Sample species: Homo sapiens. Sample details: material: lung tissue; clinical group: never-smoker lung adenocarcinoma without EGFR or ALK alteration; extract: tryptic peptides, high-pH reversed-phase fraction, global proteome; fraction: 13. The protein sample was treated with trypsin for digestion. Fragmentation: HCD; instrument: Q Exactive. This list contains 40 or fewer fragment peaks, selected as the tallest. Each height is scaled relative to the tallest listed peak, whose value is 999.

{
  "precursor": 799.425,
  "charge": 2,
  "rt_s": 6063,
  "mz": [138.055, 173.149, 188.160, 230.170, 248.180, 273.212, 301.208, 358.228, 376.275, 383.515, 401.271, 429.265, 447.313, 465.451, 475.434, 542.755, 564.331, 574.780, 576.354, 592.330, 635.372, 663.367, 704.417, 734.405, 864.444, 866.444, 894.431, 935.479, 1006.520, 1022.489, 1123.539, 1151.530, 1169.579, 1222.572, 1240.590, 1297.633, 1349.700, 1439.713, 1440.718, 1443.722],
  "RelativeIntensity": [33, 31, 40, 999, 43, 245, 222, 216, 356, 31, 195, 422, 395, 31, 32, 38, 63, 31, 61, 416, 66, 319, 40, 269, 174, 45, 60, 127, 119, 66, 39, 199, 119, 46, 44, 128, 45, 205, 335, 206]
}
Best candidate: [TMT6plex]-AGAYAAC[Carbamidomethyl]QEAK[TMT6plex], probability 99%
PTMs: a TMT 6/10/11-plex tag on the N-terminus, carbamidomethylation on C7 and a TMT 6/10/11-plex tag on K11 | Formula: C63[13C]8H114N16[15N]2O21S | Calculated mass: 1596.8336 Da | Backbone bonds with an ion: 10 of 10 | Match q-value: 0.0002 | Protein match: E3 ubiquitin-protein ligase UBR1 (UBR1, Q8IWV7) | Measured neutral mass: 1596.835 Da | Order not fixed by the main ion series: none
Assigned peaks:
whole tag	230.170
b3	429.265
b4	592.330
y2	447.313
y1	376.275
b5	663.367
b6	734.405
a1	273.212
b1	301.208
b2	358.228
b9	1151.530
a3	401.271
y5	864.444
y10	1297.633
y6	935.479
y7	1006.520
y8	1169.579
b8	1022.489
a5	635.372
a4	564.331
y3	576.354
b7	894.431
b10	1222.572
a7	866.444
y4	704.417
a9	1123.539